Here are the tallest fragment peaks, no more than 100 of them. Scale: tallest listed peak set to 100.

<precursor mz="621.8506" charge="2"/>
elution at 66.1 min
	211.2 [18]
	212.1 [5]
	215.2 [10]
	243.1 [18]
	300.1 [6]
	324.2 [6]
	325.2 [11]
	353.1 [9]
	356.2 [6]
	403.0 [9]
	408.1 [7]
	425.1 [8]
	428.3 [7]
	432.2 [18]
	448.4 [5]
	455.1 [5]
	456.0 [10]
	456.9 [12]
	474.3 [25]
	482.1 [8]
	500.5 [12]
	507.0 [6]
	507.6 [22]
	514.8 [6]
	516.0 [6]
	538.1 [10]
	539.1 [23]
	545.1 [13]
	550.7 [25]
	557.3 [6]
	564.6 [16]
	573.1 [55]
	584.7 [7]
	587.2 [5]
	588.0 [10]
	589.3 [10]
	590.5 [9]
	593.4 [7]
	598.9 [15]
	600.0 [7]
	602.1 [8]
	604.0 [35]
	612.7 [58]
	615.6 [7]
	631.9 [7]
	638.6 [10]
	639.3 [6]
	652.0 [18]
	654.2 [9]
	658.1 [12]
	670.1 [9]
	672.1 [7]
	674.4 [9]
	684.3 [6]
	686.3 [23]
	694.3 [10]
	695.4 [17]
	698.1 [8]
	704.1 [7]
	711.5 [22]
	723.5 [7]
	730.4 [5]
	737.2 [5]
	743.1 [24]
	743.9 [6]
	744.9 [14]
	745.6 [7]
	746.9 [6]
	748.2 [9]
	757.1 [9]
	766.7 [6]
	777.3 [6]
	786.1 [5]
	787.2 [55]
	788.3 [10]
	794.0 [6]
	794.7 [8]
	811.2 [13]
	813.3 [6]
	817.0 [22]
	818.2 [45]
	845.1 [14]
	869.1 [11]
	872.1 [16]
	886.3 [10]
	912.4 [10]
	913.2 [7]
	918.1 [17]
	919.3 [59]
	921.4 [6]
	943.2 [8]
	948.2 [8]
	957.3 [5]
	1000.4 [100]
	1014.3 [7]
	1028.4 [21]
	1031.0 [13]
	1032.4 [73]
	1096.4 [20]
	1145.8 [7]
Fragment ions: 432.2 y4+; 545.1 y5+ +I; 658.1 y6+ +I; 787.2 y7+ +E; 886.3 y8+ +V; 1000.4 y10+ +GG; 243.1 b2+ +LE; 456.0 b5+ +GGV; 698.1 b7+ +EI; 811.2 b8+ +I; 1096.4 b11+ +DAV; 215.2 a2+; 428.3 a5+; 612.7 p-H2O++; 788.3 y7+ M+1
Leading candidate: LEGGVEIIDAVK (prob. 99%)
Share of listed intensity explained: 25% | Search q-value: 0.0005 | Observed mass: 1241.687 Da

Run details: The protease here was trypsin. Fragmentation by CID; spectra measured on Orbitrap Fusion Lumos. Fragment masses are of low resolution, good to about 0.5 m/z.